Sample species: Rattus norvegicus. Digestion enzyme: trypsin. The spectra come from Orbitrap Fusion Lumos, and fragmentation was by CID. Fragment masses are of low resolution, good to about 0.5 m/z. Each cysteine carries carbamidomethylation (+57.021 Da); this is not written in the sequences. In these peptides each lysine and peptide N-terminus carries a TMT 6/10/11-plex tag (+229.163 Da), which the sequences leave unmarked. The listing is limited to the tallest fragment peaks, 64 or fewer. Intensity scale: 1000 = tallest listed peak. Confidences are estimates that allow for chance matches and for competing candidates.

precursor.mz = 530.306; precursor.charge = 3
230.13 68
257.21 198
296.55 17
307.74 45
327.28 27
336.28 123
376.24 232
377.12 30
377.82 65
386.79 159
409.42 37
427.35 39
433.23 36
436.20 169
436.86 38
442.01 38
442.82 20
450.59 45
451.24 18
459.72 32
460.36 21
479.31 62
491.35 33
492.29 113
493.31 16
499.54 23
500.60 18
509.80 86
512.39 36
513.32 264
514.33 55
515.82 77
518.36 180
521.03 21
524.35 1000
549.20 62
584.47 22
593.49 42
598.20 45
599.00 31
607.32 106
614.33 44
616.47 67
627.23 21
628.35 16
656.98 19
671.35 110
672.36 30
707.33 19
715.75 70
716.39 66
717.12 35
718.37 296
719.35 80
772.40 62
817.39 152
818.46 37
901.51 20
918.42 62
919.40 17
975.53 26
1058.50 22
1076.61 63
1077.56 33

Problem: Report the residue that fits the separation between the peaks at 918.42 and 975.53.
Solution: Observed difference: 57.11. Matching residue: glycine (G). Residue mass: 57.02.

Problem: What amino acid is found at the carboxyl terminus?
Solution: Lysine (K)

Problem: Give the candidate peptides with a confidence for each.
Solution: YVPEVTGTHK [99%]

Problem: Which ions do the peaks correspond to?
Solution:
y2²⁺ 257.21
y4²⁺ 336.28
y1 376.24
y1 isotope 377.12
y5²⁺ 386.79
y6²⁺ 436.20
b6²⁺ 459.72
b2 492.29
b2 isotope 493.31
y2 513.32
y2 isotope 514.33
prec-H2O³⁺ 524.35
y8²⁺ 549.20
b9²⁺ 607.32
y3 614.33
y4 671.35
y4 isotope 672.36
b4 718.37
b4 isotope 719.35
y5 772.40
b5 817.39
b5 isotope 818.46
b6 918.42
b6 isotope 919.40
b7 975.53
b8-H2O 1058.50
b8 1076.61
b8 isotope 1077.56

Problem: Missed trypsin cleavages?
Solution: None.

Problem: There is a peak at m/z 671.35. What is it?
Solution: m/z 671.35, ion y4, the last 4 residues (GTHK), charge 1+.